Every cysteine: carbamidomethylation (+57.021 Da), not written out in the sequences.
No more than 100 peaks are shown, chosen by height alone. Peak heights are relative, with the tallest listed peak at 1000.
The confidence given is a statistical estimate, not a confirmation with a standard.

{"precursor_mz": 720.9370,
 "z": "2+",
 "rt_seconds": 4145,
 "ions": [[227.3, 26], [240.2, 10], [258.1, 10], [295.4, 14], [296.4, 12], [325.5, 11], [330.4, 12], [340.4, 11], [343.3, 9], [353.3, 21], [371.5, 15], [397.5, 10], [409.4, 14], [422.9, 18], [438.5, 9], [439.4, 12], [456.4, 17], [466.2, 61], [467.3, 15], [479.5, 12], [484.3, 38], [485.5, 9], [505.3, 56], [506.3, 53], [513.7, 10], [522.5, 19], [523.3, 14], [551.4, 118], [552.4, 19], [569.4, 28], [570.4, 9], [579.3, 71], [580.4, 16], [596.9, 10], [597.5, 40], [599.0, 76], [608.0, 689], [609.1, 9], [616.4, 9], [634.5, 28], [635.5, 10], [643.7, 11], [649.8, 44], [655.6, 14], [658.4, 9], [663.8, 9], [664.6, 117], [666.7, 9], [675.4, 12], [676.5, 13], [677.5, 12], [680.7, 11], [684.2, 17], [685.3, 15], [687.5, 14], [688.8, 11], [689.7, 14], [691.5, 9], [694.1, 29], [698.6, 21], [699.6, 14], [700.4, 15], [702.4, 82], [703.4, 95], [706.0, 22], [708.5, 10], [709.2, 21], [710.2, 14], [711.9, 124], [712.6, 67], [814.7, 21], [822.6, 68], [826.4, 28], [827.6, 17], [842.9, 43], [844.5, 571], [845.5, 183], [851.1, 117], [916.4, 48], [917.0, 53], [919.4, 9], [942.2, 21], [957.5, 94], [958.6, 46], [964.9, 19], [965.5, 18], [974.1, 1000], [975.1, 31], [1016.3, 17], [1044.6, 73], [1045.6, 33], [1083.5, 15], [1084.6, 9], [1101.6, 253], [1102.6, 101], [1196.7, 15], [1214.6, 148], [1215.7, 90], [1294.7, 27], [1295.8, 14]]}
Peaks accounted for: 227.3 = b2, 466.2 = b5-H2O, 467.3 = b5-H2O M+1, 484.3 = b5, 485.5 = b5 M+1, 505.3 = y4, 551.4 = y10 2+, 569.4 = a6, 579.3 = b6-H2O, 580.4 = b6-H2O M+1, 597.5 = b6, 608.0 = y11 2+, 634.5 = y5, 635.5 = y5 M+1, 664.6 = y12 2+, 711.9 = parent-H2O 2+, 826.4 = y7-H2O, 844.5 = y7, 845.5 = y7 M+1, 957.5 = y8, 958.6 = y8 M+1, 1044.6 = y9, 1045.6 = y9 M+1, 1101.6 = y10, 1102.6 = y10 M+1, 1214.6 = y11, 1215.7 = y11 M+1, 1294.7 = b12, 1295.8 = b12 M+1
Top hit: ILIGSLPIETKEK
Estimated confidence: confident, 99%
Monoisotopic mass: 1439.8599 Da; Protein's organism: Borreliella burgdorferi; Observed mass: 1439.859 Da; Stretches of unproven order: P7-I8, T10-E12

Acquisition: The analysed material came from Borreliella burgdorferi. Gradient profiling of Borrelia burgdorferi lysate on a glycerol gradient to find RNA-binding proteins that co-sediment with small RNAs and nascent mRNAs. Proteins in each gradient fraction of one lysate were identified by label-free LC-MS/MS; candidate proteins were then tested for RNA chaperone activity in vitro. Recorded for this sample: run type: fraction series; strain: B31-5A4; material: cell lysate; medium: BSK-II medium; extract: glycerol gradient 10-40% fraction; fraction: fraction 7. Proteins were subjected to digestion with trypsin. Instrument and fragmentation method: LTQ Orbitrap Velos, CID. Fragment masses are of low resolution, good to about 0.5 m/z.